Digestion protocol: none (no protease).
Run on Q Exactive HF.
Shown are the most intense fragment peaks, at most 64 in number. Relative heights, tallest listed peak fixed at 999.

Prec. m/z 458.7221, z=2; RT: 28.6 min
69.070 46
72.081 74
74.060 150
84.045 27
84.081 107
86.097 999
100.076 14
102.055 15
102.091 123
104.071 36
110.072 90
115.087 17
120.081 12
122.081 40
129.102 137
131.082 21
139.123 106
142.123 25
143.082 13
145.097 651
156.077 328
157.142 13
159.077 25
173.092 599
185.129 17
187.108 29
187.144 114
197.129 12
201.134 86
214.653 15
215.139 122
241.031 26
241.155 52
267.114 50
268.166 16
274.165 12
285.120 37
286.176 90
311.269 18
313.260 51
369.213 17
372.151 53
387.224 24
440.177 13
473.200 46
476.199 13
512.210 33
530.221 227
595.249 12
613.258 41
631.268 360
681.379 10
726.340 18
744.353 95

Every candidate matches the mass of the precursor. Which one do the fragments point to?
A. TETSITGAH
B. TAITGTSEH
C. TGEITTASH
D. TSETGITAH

Candidate B.

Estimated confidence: 0.99
Peak annotations:
a1 74.06
E-18 immonium 84.05
L/I immonium 86.10
E immonium 102.06
H immonium 110.07
internal-TG-28 131.08
a2 145.10
y1 156.08
internal-TG 159.08
b2 173.09
internal-AI 185.13
internal-IT-28 187.14
internal-IT-18 197.13
internal-IT 215.14
b3-18 268.17
y2 285.12
b3 286.18
b4-18 369.21
y3 372.15
b4 387.22
y4 473.20
y5-18 512.21
y5 530.22
y6-18 613.26
y6 631.27
y7-18 726.34
y7 744.35